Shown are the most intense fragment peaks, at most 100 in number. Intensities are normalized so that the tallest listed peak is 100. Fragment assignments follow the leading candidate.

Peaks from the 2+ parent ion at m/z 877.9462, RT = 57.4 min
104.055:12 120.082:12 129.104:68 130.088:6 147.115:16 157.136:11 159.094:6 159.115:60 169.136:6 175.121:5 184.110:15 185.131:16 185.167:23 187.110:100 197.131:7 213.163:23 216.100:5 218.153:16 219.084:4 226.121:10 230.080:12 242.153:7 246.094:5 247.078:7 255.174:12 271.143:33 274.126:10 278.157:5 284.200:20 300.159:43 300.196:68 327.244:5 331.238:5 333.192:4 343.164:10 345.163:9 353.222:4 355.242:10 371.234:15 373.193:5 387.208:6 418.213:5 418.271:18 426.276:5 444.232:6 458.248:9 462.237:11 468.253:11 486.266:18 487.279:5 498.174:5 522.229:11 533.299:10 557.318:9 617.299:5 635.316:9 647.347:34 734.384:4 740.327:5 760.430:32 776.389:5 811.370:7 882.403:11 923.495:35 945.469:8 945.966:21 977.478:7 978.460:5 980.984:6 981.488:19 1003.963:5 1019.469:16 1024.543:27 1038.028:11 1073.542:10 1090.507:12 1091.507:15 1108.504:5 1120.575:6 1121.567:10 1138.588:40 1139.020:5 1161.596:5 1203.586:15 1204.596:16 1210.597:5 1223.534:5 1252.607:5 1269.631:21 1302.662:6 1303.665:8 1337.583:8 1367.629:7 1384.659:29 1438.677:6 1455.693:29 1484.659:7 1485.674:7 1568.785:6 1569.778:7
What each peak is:
147.12 y1 +K
218.15 y2 +A
331.24 y3 +L
418.27 y4 +S
533.30 y5 +D
647.35 y6 +N
760.43 y7 +I
923.50 y8 +Y
1024.54 y9 +T
1138.59 y10 +N
1269.63 y11 +M
635.32 y11++
1384.66 y12 +D
1455.69 y13 +A
1568.79 y14 +I
187.11 b2 +SV
300.20 b3 +I
371.23 b4 +A
486.27 b5 +D
617.30 b6 +M
129.10 y1-H2O
130.09 y1-NH3
1120.58 y10-H2O
1121.57 y10-NH3
1252.61 y11-NH3
1367.63 y12-NH3
1438.68 y13-NH3
776.39 y14-NH3++
353.22 b4-H2O
468.25 b5-H2O
159.12 a2
157.14 int(IA-CO)
185.13 int(IA)
216.10 int(NT)
219.08 int(DM-CO)
230.08 int(ND)
246.09 int(MN)
247.08 int(DM)
300.16 int(IAD)
343.16 int(IND)
104.06 M immonium
1569.78 y14 isotope
Plausible peptides:
  SVIADMNTYINDSLAK - 99%
PTMs: none; Calculated monoisotopic mass: 1753.8557 Da; Share of listed intensity explained: 61%; Source protein: DUF2075 domain-containing protein (KII88_03155, A0AB35FY09); Protein positions: 20-35; Precursor neutral mass: 1753.878 Da
Likely co-fragmented peptide: IVAAMALAGSENSLVLAHAAYDETGR (3+), giving y1 175.12, b2 213.16, b3 284.20, y3 333.19, y4 462.24, b6 557.32, y6 740.33, y7 811.37, y8 882.40, y9 1019.47, y10 1090.51, y11 1203.59, y12 1302.66

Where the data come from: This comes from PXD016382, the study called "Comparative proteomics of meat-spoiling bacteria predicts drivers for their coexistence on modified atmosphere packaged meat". Recorded for this sample: material: bacterial cells; medium: meat simulation medium; time: exponential growth phase. For digestion, trypsin was used. Acquisition: HCD on Q Exactive HF-X.